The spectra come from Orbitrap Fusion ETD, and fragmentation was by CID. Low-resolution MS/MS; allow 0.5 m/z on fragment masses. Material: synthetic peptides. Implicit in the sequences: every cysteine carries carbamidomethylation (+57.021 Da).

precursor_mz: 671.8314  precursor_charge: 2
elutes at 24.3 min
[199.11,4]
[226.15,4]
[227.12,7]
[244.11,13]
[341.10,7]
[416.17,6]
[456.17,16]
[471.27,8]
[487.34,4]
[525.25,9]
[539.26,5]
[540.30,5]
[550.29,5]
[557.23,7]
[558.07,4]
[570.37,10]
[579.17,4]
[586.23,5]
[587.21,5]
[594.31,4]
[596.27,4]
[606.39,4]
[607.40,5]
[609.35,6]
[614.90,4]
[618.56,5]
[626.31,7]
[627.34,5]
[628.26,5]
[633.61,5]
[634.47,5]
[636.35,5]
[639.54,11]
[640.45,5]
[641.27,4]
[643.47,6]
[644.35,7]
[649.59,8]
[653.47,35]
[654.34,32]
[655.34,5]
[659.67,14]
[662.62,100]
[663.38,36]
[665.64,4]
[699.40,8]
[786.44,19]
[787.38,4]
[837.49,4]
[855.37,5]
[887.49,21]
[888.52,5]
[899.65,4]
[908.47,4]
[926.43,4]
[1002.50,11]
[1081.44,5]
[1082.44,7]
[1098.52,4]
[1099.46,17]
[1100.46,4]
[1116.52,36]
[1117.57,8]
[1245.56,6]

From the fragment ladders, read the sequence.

The 2+ precursor ion, m/z 671.8314, has neutral mass 1341.648 Da.

The y series is read from the C-terminus and starts from water plus a proton (19.018):
y2 244.11: +225.09 = a gap consistent with K/Q + P
y4 471.27: +227.16 = a gap consistent with A + R, or K/Q + V, or L/I + N
y5 570.37: +99.10 = V
y6 699.40: +129.03 = E
y7 786.44: +87.04 = S
y8 887.49: +101.05 = T
y9 1002.50: +115.01 = D
y10 1116.52: +114.02 = N
y11 1245.56: +129.04 = E
From the final y ion to the full peptide (MH+): 97.10 = P

Series: b; read from: N-terminus; start: a proton (1.007):
b? 341.10: +340.09 = a gap of unknown composition
b? 456.17: +115.07 = D
b? 557.23: +101.06 = T
b? 644.35: +87.12 = S
b? 1099.46: +455.11 = a gap of unknown composition
(MH+ - H2O) less the final b ion: 225.18 = a gap consistent with K/Q + P

Putting the steps together: PENDTSEV[gap 227.16][gap 225.09]. This is not a full sequence.

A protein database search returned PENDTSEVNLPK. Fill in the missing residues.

227.16 Da is NL, whose residues add up to 227.127.
225.09 Da is PK, whose residues add up to 225.148.
Peptide mass: 1341.641 Da (calculated).

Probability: 99%
Matched peaks:
- a2, 199.11
- y2-H2O, 226.15
- y2, 244.11
- b3, 341.10
- b4, 456.17
- y4, 471.27
- b5-H2O, 539.26
- b5, 557.23
- y5, 570.37
- b6-H2O, 626.31
- b6, 644.35
- p-H2O 2+, 662.62
- y6, 699.40
- y7, 786.44
- y7 13C, 787.38
- b8-NH3, 855.37
- y8, 887.49
- y8 13C, 888.52
- y9, 1002.50
- b10-H2O, 1081.44
- b10-NH3, 1082.44
- y10-H2O, 1098.52
- b10, 1099.46
- b10 13C, 1100.46
- y10, 1116.52
- y10 13C, 1117.57
- y11, 1245.56